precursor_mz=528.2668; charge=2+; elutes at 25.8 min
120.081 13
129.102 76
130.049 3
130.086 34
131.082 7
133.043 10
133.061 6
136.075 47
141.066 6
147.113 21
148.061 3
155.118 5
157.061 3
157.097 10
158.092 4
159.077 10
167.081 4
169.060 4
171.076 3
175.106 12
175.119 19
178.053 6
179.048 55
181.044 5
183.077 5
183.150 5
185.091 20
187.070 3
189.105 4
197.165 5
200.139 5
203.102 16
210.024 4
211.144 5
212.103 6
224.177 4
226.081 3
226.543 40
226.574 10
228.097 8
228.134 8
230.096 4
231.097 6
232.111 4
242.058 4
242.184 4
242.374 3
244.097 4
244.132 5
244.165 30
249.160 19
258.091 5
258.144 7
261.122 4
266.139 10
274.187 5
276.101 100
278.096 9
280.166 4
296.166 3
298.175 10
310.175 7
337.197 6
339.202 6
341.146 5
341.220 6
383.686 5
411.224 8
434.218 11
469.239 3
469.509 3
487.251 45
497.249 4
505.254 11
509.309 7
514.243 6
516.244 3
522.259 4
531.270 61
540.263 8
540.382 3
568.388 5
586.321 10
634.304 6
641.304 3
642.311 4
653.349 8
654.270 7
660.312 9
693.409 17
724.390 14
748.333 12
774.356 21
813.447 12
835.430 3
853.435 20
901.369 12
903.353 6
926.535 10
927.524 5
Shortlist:
* TTEAIETYK (confidence 0.99)
Modifications: none | Molecular formula: C46H74N10O18 | Theoretical neutral mass: 1054.5183 Da | Error: +0.7 ppm | Matched intensity: 26% | Backbone bonds with an ion: 7 of 8 | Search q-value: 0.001 | Source protein: Glutamate--tRNA ligase (gltX, A0ABX5QQB2) | Organism: Fervidobacterium changbaicum | Measured neutral mass: 1054.519 Da | Stretches of unproven order: none
Interpreted peaks: 129.102 is y(1)-H2O, 130.086 is y(1)-NH3, 136.075 is immonium Y, 147.113 is y(1), 175.106 is a(2), 185.091 is b(2)-H2O, 203.102 is b(2), 310.175 is y(2), 411.224 is y(3), 469.239 is y(8)-NH3++, 522.259 is y(4)-H2O, 540.263 is y(4), 653.349 is y(5), 724.390 is y(6), 835.430 is y(7)-H2O, 853.435 is y(7)

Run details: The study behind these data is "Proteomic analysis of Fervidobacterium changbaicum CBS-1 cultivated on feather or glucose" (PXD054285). Sampled organism(s): Fervidobacterium changbaicum. The sample: strain: CBS-1; genome: CP026721. Cleavage enzyme: trypsin. Mass spectrometer: Orbitrap Exploris 480.